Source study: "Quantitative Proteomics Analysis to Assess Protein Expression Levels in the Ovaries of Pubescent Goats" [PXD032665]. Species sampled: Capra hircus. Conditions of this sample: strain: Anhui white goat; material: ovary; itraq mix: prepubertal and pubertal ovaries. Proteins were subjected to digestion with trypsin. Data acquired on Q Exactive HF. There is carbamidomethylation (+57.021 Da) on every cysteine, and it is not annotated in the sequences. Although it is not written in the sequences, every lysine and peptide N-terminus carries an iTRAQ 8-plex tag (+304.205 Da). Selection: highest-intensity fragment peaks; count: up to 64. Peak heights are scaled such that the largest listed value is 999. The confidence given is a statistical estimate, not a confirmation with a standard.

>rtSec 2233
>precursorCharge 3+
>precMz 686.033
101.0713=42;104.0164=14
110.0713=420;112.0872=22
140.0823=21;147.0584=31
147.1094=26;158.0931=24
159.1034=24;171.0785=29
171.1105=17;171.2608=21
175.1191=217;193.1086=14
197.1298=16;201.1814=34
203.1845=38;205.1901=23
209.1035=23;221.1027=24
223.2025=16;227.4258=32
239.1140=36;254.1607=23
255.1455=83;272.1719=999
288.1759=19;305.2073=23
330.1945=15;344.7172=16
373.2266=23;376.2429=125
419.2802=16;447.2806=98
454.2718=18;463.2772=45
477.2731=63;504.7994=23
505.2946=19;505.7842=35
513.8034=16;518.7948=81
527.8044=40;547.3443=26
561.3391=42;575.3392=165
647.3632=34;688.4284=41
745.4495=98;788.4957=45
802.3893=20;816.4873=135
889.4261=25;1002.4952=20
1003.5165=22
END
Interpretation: no peptide assigned
Measured neutral mass: 2055.077 Da